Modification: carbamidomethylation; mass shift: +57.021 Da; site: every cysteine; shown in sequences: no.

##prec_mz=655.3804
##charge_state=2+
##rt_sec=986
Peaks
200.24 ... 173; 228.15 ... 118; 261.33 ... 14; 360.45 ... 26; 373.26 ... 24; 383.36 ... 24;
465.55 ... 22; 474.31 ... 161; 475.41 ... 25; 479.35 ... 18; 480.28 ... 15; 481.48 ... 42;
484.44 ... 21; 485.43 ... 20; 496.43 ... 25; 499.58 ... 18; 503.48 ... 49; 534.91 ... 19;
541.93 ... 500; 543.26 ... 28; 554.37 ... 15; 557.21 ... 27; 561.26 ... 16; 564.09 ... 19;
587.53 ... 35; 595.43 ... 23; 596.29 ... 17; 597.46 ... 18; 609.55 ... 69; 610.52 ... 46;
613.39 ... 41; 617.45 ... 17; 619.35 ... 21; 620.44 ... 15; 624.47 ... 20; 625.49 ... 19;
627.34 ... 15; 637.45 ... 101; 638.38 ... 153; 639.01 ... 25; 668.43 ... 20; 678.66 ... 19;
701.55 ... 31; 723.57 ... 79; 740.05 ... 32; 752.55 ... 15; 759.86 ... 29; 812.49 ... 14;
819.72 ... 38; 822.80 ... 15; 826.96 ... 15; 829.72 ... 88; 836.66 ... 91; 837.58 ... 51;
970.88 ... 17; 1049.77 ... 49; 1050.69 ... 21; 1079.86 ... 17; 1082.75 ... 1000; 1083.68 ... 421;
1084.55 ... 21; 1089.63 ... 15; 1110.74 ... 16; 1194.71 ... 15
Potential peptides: {"NIPGVELLNVNK": "99%"}
Mods: none
Calculated mass: 1308.7402 Da
Share of listed intensity explained: 72%
Cleavages seen: 7 of 11
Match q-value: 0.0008
Measured neutral mass: 1308.746 Da
Peak assignments: y_10 at 1082.75, y_10 2+ at 541.93, y_10 M+1 at 1083.68, a_2 at 200.24, y_4 at 474.31, b_2 at 228.15, b_8 at 836.66, y_7 at 829.72, b_7 at 723.57, b_8 M+1 at 837.58, b_10 at 1049.77, b_6 at 610.52, b_5 at 481.48, b_8-NH3 at 819.72, y_5 at 587.53, y_3 at 360.45, y_4 M+1 at 475.41, b_10 M+1 at 1050.69, y_9-H2O 2+ at 484.44, y_2 at 261.33

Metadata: Sample origin: Bombyx mori. The study looks for proteins that co-immunoprecipitate with the PIWI protein Ago3 in silkworm BmN4 cells, to find a Vasa-like helicase acting in piRNA ping-pong amplification. Lysates prepared with or without 1 mM EDTA were immunoprecipitated with anti-Ago3 antibody and the bound proteins were identified by mass spectrometry. BmN4 lysate in Co-IP buffer with or without EDTA; anti-Ago3 antibody crosslinked to Protein G Dynabeads; SDS elution; nanoLC-MS/MS on LTQ Orbitrap Velos, positive mode, CID; Sequest HT search against UniProt Bombyx mori. Experimental condition: strain: BmN4; material: cell lysate; extract: anti-Ago3 immunoprecipitate. Digestion protease: trypsin. Run on LTQ Orbitrap Velos, fragmented with CID. The fragment scans are low resolution (about ±0.5 m/z).